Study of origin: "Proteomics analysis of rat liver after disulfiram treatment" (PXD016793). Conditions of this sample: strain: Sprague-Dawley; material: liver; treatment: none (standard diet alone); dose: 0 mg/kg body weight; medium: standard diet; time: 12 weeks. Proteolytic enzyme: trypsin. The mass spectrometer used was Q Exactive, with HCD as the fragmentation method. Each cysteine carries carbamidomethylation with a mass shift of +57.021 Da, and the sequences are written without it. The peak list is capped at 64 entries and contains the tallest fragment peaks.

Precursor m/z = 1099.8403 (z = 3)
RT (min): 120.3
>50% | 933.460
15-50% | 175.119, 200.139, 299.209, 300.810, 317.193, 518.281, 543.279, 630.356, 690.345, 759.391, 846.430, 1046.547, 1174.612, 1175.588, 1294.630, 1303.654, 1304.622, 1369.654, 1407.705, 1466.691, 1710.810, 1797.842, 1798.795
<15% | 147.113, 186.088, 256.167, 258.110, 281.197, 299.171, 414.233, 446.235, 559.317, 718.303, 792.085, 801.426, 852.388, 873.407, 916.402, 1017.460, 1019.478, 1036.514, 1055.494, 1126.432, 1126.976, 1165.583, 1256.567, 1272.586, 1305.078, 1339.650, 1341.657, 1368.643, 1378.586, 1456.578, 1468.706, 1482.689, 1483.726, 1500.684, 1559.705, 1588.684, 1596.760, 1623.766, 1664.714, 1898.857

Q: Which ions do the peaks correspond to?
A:
175.12,y1
317.19,y3
446.24,y4
559.32,y5
630.36,y6
759.39,y7
846.43,y8
933.46,y9
1046.55,y10
1174.61,y11
1303.65,y12
1466.69,y13
1710.81,y15
1797.84,y16
200.14,b2
299.21,b3
414.23,b4
543.28,b5
690.35,b6
1500.68,b13
916.40,b16++
281.20,b3-H2O
1482.69,b13-H2O
258.11,internal EQ

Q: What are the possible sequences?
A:
1) AKVDEFPLCGHM(ox)VSDEYEQLSSEALEAAR (confidence 99%)

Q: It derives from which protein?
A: Large ribosomal subunit protein uL16 (Rpl10, Q6PDV7), residues 41 to 69 (shared; other genes: 1).